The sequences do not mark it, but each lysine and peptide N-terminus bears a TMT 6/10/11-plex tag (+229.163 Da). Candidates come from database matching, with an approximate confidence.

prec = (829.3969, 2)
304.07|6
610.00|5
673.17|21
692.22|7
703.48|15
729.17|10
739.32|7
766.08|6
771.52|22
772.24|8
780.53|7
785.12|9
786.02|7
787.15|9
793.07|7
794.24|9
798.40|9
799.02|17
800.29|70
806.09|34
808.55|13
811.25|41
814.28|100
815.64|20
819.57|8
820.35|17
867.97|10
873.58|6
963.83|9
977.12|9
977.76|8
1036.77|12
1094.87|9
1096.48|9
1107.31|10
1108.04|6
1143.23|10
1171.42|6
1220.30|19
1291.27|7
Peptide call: HATAEEVEEEER
Estimated confidence: fairly confident
Chemical formula: C65[13C]4H109N18[15N]O28
Matched intensity: 16%
Backbone bonds with an ion: 6 of 11
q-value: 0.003
From protein: Ribosome biogenesis protein BRX1 homolog (BRIX1, Q8TDN6)
Location: 33-44
Protein's organism: Homo sapiens
Observed mass: 1656.779 Da
Residues the ladder does not order: T3-A4, E6-E8, E11-R12
Peak annotations: y(2) (304.07); b(4) (610.00); y(5)-18 (673.17); b(5) (739.32); y(6)-18 (772.24); prec-18^2+ (820.35); b(8) (1096.48); y(10) (1220.30); y(11) (1291.27)

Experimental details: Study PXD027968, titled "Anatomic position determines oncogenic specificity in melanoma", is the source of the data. The sample is from Homo sapiens. Conditions of this sample: strain: WM3918; material: melanoma cells; genotype: CRKL overexpression; extract: anti-V5 immunoprecipitation; multiplexed groups: V5-tagged CRKL bait (6 replicates) and untagged CRKL control (5 replicates). The protein sample was treated with trypsin for digestion. Mass spectrometer Orbitrap Fusion Lumos, fragmentation CID. MS2 resolution: low (0.5 m/z tolerance).